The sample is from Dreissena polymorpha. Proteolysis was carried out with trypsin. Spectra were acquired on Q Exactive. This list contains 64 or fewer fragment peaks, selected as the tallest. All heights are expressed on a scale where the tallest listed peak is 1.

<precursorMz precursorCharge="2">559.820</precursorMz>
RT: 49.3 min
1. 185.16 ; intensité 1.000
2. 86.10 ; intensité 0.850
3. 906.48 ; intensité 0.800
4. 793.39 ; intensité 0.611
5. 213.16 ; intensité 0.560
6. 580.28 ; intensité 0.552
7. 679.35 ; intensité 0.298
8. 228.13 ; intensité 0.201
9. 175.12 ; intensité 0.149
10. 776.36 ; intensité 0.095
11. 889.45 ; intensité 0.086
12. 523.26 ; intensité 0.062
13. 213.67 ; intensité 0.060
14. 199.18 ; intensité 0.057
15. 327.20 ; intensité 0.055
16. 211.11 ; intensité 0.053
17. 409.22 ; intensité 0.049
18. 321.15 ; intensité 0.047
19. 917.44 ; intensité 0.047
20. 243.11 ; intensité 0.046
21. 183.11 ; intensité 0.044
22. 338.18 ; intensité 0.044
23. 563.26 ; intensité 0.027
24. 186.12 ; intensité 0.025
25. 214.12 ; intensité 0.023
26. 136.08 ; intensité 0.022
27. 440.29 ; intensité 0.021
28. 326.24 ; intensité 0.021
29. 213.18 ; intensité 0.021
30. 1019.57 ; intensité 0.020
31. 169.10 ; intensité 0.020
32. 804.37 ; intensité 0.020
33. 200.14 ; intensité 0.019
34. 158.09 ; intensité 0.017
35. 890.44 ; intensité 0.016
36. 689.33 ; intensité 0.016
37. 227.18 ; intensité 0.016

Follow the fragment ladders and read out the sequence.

Taking the precursor at m/z 559.820 with its charge of 2+, we get a neutral mass of 1117.625 Da.

y series, C-terminal residue first, counted from water plus a proton (19.018):
y1 175.12: +156.10 = R
y2 338.18: +163.06 = Y
y3 409.22: +71.04 = A
y4 523.26: +114.04 = N
y5 580.28: +57.02 = G
y6 679.35: +99.07 = V
y7 793.39: +114.04 = N
y8 906.48: +113.09 = L/I
Step from the last y ion to MH+: 212.15 = a gap that may be L/I + V (this step gives no order)

b ladder, starting at 1.007 for a proton, read from the N-terminus:
b2 213.16: +212.15 = a gap that may be L/I + V (this step gives no order)
b3 326.24: +113.08 = L/I
b4 440.29: +114.05 = N

From these steps alone: <gap 212.15>LNVGNAYR. L is written for L/I.

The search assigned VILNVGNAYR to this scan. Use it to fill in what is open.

VI weighs 212.152, for the gap of 212.15.
Its calculated mass is 1117.624 Da, and the precursor gives 1117.625.

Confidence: high, 99%
Annotation:
175.12 → y1
338.18 → y2
409.22 → y3
523.26 → y4
580.28 → y5
679.35 → y6
793.39 → y7
906.48 → y8
213.16 → b2
326.24 → b3
440.29 → b4
158.09 → y1-NH3
321.15 → y2-NH3
563.26 → y5-NH3
776.36 → y7-NH3
889.45 → y8-NH3
185.16 → a2
186.12 → int NV-CO
199.18 → int IL-CO
200.14 → int LN-CO
214.12 → int NV
227.18 → int IL
228.13 → int LN
243.11 → int GNA
327.20 → int LNV
86.10 → imm(L/I)
136.08 → imm(Y)